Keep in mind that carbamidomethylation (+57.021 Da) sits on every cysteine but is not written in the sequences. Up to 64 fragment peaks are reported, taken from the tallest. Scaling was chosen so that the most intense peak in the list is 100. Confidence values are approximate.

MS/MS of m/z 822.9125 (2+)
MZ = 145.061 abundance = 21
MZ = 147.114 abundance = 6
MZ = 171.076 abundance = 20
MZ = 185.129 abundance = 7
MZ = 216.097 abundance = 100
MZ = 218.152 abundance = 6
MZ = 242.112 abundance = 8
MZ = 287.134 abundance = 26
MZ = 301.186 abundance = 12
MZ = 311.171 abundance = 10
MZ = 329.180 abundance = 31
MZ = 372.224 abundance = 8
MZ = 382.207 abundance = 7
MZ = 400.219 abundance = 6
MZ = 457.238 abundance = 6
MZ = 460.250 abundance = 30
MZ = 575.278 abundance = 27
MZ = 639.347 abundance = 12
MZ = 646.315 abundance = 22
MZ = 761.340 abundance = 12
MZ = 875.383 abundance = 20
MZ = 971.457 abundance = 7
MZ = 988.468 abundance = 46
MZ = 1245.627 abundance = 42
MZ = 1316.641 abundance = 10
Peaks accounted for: 145.061 is b2; 147.114 is y1; 185.129 is internal-AL; 216.097 is b3; 218.152 is y2; 301.186 is a4; 311.171 is b4-H2O; 329.180 is b4; 372.224 is a5; 382.207 is b5-H2O; 400.219 is b5; 457.238 is b6; 460.250 is y4; 575.278 is y5; 639.347 is b8-H2O; 646.315 is y6; 761.340 is y7; 875.383 is y8; 988.468 is y9; 1316.641 is y13
Likeliest peptide: SGALAGTVLNDAN[Deamidated]NQAK
Probability correct: 0.95
Modified residues: deamidation on N13; Elemental formula: C67H113N21O27; Mass error: -0.6 ppm; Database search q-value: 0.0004; Source protein: D-galactose/methyl-galactoside binding periplasmic protein MglB (mglB, P0AEE5); Position in protein: 270-286; Taxon: Escherichia coli; Measured neutral mass: 1643.810 Da

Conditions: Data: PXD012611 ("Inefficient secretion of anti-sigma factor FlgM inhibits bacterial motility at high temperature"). The sample was obtained from Escherichia coli. Experimental condition: run type: fraction series; material: cells; pool: peptides of all growth temperatures (37°C and 42°C); extract: high pH reversed-phase peptide fraction. Peptides were generated by digestion with trypsin. Data were collected on Q Exactive.